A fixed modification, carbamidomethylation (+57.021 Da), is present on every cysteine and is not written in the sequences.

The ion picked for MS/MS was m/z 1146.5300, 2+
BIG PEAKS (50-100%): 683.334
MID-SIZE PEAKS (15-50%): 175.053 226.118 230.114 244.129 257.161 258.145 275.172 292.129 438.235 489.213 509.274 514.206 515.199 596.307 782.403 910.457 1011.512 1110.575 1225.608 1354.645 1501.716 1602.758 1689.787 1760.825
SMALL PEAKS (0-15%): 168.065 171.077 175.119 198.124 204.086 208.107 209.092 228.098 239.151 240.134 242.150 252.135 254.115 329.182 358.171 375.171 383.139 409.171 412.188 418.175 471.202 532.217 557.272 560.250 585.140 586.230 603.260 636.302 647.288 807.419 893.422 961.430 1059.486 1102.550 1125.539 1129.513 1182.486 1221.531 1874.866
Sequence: [Carbamyl]-MDKNASTFEDVTQVSSAYQK - 99%
Molecular formula: C96H150N26O37S
Calculated mass: 2291.0376 Da
Cleavages seen: 17 of 19
From protein: Src substrate cortactin (CTTN, Q14247)
Peak annotations:
- 275.172: y2
- 438.235: y3
- 509.274: y4
- 596.307: y5
- 683.334: y6
- 782.403: y7
- 910.457: y8
- 1011.512: y9
- 1110.575: y10
- 1225.608: y11
- 1354.645: y12
- 1501.716: y13
- 1602.758: y14
- 1689.787: y15
- 1760.825: y16
- 1874.866: y17
- 1059.486: y19^2
- 175.053: b1
- 418.175: b3
- 532.217: b4
- 603.260: b5
- 1182.486: b10
- 257.161: y2-H2O
- 258.145: y2-NH3
- 893.422: y8-NH3
- 514.206: b4-H2O
- 515.199: b4-NH3
- 586.230: b5-NH3
- 230.114: TQ internal
- 244.129: DK internal
- 292.129: YQ internal
- 329.182: VTQ internal
- 358.171: DKN internal
- 409.171: SSAY internal

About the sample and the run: Sample from Homo sapiens. Experimental condition: material: lung tissue; clinical group: lung squamous cell carcinoma tumor; method: label-free LC-MS/MS, Q Exactive, basic reversed-phase fractionation; fraction: bRPLC fraction 02. Digestion of the proteins employed trypsin. The experiment used HCD for fragmentation.